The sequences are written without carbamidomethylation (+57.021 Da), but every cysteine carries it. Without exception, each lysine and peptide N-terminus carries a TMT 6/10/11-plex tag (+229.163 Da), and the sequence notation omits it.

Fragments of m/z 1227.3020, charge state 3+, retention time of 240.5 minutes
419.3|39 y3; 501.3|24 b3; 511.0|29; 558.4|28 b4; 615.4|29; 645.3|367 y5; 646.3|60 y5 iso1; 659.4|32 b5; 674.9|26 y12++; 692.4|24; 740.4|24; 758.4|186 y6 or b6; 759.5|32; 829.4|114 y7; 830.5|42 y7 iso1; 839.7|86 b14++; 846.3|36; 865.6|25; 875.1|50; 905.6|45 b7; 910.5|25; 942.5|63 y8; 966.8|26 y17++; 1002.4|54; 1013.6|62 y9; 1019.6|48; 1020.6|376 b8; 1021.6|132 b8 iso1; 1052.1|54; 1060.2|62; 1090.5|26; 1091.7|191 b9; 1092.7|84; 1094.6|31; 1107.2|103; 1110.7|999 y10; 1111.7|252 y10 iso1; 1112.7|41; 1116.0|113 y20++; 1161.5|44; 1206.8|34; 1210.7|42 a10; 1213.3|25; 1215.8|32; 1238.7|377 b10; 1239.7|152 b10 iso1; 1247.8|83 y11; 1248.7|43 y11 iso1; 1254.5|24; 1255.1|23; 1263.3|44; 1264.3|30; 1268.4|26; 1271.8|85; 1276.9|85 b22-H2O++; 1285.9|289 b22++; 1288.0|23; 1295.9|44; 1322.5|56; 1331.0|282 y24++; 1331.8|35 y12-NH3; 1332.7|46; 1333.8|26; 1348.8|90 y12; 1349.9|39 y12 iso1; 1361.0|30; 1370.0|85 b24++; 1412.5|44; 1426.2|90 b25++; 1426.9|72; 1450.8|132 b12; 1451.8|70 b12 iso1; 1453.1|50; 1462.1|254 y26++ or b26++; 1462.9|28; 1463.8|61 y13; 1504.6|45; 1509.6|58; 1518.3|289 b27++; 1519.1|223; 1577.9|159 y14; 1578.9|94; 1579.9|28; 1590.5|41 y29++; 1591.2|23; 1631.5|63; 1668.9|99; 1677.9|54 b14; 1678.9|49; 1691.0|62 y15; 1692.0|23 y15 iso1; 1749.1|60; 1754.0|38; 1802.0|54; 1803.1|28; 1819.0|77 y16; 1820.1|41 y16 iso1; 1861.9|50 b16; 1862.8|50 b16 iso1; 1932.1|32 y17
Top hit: DGVGTVFDAFPDQVAIQLNDTHPALAIPELMR
Assignment confidence: very high, 99%
Intensity explained: 72%
From protein: Glycogen phosphorylase, liver form (Pygl, P09811)
Organism: Rattus norvegicus

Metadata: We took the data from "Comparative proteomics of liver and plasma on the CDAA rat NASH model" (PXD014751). Species: Rattus norvegicus. The sample: strain: Han Wistar (RjHan:WI); time: 12 weeks on diet; diet: CDAA and CSAA animals mixed in one TMT plex. The digest was prepared with trypsin. Fragmentation by CID; spectra measured on Orbitrap Fusion Lumos. MS2 resolution: low (0.5 m/z tolerance).